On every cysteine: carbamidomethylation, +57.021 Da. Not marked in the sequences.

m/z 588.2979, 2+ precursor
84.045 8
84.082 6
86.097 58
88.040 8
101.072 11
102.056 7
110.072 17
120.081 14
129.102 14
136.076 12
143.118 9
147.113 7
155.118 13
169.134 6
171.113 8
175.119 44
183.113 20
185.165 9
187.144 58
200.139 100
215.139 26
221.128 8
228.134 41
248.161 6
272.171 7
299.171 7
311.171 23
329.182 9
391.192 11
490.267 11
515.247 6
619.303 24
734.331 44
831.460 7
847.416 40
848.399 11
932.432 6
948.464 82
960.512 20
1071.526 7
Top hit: NLTIDEVSER
Certainty: very high, 99%
Modified residues: none
Molecular formula: C48H82N14O20
Mass error: -1.5 ppm
Bonds covered: 7 of 9
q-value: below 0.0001
From protein: HTH cro/C1-type domain-containing protein (FRAAL5735, Q0RDU9)
Measured neutral mass: 1174.581 Da
Order not shown by the fragments: N1-L2, S8-E9
Fragment ions: 84.045 is imm. E-H2O | 86.097 is imm. L/I | 88.040 is imm. D | 102.056 is imm. E | 175.119 is y1 | 187.144 is LT-CO internal | 200.139 is a2 | 215.139 is LT internal | 228.134 is b2 | 311.171 is b3-H2O | 329.182 is b3 | 391.192 is y3 | 490.267 is y4 | 619.303 is y5 | 734.331 is y6 | 847.416 is y7 | 948.464 is y8

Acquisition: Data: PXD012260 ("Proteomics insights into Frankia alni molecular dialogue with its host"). This sample is of Frankia alni ACN14a origin. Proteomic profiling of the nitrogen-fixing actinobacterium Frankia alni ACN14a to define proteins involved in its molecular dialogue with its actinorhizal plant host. Sample details: strain: ACN14a. Cleaved with trypsin. The spectra were recorded on Q Exactive.